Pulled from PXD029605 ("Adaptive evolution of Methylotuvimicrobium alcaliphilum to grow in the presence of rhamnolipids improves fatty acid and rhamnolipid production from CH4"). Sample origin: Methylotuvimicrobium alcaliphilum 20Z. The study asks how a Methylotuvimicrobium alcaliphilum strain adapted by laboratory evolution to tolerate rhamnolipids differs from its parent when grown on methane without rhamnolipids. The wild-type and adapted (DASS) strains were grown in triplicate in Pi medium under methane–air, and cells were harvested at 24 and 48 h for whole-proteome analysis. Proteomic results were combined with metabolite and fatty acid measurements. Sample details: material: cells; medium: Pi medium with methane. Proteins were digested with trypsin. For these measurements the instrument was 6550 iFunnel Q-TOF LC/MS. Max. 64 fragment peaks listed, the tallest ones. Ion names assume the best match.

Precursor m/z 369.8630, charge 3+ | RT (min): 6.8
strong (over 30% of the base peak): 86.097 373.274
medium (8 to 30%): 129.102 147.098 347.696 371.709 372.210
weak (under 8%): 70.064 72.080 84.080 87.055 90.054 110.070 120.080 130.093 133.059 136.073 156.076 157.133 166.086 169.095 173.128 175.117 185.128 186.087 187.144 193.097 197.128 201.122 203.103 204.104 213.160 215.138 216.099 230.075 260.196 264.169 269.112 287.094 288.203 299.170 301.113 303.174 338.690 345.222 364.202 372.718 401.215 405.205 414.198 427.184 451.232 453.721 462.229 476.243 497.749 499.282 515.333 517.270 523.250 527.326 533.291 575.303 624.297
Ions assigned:
- 260.196: y2 +IK
- 347.696: y6++
- 405.205: y7++ +D
- 462.229: y8++ +N
- 497.749: y9++ +A
- 185.128: b2 +LA
- 299.170: b3 +N
- 414.198: b4 +D
- 129.102: y1-H2O
- 372.210: y3-NH3
- 338.690: y6-H2O++
- 453.721: y8-NH3++
- 157.133: a2
- 301.113: int. AND
- 70.064: imm. P
- 84.080: imm. K-NH3
- 86.097: imm. L/I
- 87.055: imm. N
- 110.070: imm. H
What it could be:
1. LANDPHAEIK (99%)
Mods: none
Calculated monoisotopic mass: 1106.5720 Da
Backbone bonds with an ion: 5 of 9
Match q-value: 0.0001
Organism: Methylotuvimicrobium alcaliphilum
Neutral mass: 1106.567 Da